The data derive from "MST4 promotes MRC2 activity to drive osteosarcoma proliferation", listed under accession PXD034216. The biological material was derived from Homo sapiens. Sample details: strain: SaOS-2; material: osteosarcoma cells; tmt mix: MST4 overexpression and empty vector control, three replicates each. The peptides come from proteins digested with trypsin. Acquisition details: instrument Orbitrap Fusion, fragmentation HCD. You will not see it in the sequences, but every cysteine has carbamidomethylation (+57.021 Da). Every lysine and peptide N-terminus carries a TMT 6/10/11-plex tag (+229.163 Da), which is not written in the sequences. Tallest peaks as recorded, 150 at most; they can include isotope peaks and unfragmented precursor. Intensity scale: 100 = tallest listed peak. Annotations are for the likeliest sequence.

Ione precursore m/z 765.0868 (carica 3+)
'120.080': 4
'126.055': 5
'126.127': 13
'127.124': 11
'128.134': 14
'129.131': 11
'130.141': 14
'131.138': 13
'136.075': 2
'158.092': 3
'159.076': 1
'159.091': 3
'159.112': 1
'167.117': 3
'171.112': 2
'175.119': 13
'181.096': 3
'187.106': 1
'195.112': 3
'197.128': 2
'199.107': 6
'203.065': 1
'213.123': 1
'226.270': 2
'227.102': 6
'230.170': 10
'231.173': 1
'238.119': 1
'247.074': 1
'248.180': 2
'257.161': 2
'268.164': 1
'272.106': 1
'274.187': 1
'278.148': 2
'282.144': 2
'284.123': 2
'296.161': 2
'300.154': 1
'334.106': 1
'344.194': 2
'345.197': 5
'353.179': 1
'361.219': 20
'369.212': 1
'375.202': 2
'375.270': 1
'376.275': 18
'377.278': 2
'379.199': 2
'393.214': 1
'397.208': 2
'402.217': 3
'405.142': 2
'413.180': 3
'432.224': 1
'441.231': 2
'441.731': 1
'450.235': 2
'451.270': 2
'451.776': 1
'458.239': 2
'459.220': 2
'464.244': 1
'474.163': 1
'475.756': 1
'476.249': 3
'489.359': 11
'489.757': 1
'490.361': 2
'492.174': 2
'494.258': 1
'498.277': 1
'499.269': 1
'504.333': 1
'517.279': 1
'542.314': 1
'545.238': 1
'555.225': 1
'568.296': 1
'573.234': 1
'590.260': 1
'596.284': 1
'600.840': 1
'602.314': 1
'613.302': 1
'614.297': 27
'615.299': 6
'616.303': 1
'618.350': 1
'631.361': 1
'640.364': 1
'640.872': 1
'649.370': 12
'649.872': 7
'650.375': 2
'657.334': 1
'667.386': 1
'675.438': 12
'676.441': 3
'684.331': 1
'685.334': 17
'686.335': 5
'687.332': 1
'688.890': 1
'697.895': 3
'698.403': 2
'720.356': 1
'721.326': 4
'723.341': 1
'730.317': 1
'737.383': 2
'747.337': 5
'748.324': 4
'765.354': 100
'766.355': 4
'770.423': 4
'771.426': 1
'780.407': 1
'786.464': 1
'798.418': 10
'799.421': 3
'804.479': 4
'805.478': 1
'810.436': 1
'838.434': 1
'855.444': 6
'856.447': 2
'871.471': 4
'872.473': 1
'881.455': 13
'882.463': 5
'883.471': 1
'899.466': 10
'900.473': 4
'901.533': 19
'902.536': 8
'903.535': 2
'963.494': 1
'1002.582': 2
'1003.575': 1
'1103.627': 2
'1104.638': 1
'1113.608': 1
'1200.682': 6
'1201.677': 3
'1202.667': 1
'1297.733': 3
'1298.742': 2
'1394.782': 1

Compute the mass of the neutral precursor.
M = (m/z − 1.00728) × 3 = 2292.239 Da.

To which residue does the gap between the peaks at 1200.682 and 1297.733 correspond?
The peaks are 97.051 apart, matching proline (P) with residue mass 97.053.

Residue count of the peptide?
Peptide length = 17 residues.

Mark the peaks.
614.297 b(4) | 901.533 y(5) | 376.275 y(1) | 685.334 b(5) | 130.141 tag reporter | 128.134 tag reporter | 881.455 b(7)-18 | 126.127 tag reporter | 131.138 tag reporter | 675.438 y(3) | 649.370 y(9)(2+) | 489.359 y(2) | 127.124 tag reporter | 129.131 tag reporter | 899.466 b(7) | 798.418 b(6) | 230.170 whole tag | 902.536 y(5) isotope | 649.872 y(9)(2+) isotope | 199.107 int TP | 227.102 int PE | 1200.682 y(8) | 615.299 b(4) isotope | 345.197 b(1) | 686.335 b(5) isotope | 882.463 b(7)-18 isotope | 900.473 b(7) isotope | 871.471 a(7) | 804.479 y(4) | 770.423 a(6) | 799.421 b(6) isotope | 195.112 int PP | 1201.677 y(8) isotope | 676.441 y(3) isotope | 697.895 y(10)(2+) | 159.091 immonium W | 413.180 int PEW | 402.217 b(2) | 181.096 int TP-18 | 167.117 int PP-28 | 1297.733 y(9) | 377.278 y(1) isotope | 171.112 int TP-28 | 451.270 y(5)(2+) | 650.375 y(9)(2+) 2nd isotope | 698.403 y(10)(2+) isotope | 490.361 y(2) isotope | 278.148 int TPP-18 | 1002.582 y(6) | 397.208 int PN[Deamidated]AL | 1103.627 y(7) | 1298.742 y(9) isotope | 903.535 y(5) 2nd isotope | 296.161 int TPP | 284.123 int PN[Deamidated]A | 640.364 y(9)-18(2+) | 499.269 b(3) | 393.214 int TPPP | 805.478 y(4) isotope | 1104.638 y(7) isotope | 771.426 a(6) isotope | 872.473 a(7) isotope | 494.258 int PPPTT | 600.840 y(8)(2+) | 883.471 b(7)-18 2nd isotope | 596.284 b(4)-18 | 688.890 y(10)-18(2+) | 786.464 y(4)-18 | 616.303 b(4) 2nd isotope | 300.154 int N[Deamidated]AL | 1394.782 y(10) | 231.173 whole tag isotope | 640.872 y(9)-18(2+) isotope | 780.407 b(6)-18

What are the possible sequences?
- DGPN[Deamidated]ALTPPPTTPEWIK 99%

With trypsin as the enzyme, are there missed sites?
No missed sites.

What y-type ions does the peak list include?
y1, y2, y3, y4, y5, y6, y7, y8, y9 and y10.